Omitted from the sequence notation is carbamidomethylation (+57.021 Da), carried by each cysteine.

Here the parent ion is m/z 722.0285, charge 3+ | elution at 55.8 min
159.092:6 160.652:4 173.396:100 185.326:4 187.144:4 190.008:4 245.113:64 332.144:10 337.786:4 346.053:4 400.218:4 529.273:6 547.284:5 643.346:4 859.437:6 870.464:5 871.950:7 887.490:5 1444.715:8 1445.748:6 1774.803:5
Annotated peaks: y2 +PE at 245.113; y3 +S at 332.144; b4 at 400.218; b5 +F at 547.284; b9 at 887.490; b14 at 1444.715; b5-H2O at 529.273; b6-NH3 at 643.346; b9-NH3 at 870.464; a2 at 187.144; imm. W at 159.092
Call: TLNAFLGGLWQDGALFGASPE (90%)
Modifications: none | Calculated monoisotopic mass: 2163.0637 Da | Share of listed intensity explained: 46% | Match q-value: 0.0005 | From protein: Phage tail sheath protein (FEAC_28460, A0A0D8FR14) | Measured neutral mass: 2163.064 Da | Specificity: one end was not made by the enzyme

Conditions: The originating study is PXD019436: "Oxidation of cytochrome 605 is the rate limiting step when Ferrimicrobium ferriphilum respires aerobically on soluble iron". The specimen is from Ferrimicrobium acidiphilum DSM 19497. Cells lysed in 1% SDS with sonication, reduced with TCEP, alkylated with iodoacetamide, chloroform-methanol precipitated, trypsin digested, SepPak cleaned, basic reverse phase fractionated into 12 fractions; nano C18 LC on Orbitrap Fusion, DDA HCD. Conditions of this sample: run type: fraction series; strain: DSM 19497; material: cells; fraction: basic reverse phase fraction 05. The proteins had been digested by trypsin. Instrument = Orbitrap Fusion; fragmentation = HCD.